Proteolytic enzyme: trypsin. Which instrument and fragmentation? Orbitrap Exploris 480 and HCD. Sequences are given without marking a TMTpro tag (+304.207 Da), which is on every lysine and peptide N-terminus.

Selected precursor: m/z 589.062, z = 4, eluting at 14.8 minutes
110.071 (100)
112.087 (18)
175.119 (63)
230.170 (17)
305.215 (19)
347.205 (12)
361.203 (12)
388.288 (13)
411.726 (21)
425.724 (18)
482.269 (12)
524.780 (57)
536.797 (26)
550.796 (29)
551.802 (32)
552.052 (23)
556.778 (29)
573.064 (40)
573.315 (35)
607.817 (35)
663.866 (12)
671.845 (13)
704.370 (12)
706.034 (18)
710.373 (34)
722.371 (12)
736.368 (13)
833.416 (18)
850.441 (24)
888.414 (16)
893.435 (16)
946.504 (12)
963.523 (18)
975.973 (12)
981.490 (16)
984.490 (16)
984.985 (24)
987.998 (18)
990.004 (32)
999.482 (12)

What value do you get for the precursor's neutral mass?
(m/z − 1.00728) × 4 = 2352.219 Da.

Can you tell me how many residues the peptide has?
Its length is 13 residues.

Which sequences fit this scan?
RMEELHNQEM(ox)QKR
ID confidence: almost certain

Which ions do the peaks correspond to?
mz,ion
110.071,imm H
112.087,imm R-NH3
175.119,y(1)
305.215,intact tag
361.203,b(3) 2+
425.724,b(4) 2+
482.269,b(5) 2+
550.796,b(6) 2+
573.064,precursor-CH4SO 4+
573.315,precursor-CH4SO 4+ 13C
607.817,b(7) 2+
671.845,b(8) 2+
704.370,b(3)-NH3
736.368,b(9) 2+
833.416,b(4)-NH3
850.441,b(4)
946.504,b(5)-NH3
963.523,b(5)

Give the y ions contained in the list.
y1.

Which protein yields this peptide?
Splicing factor, proline- and glutamine-rich (SFPQ, P23246), residues 548 to 560.

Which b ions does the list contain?
b3, b4, b5, b6, b7, b8 and b9.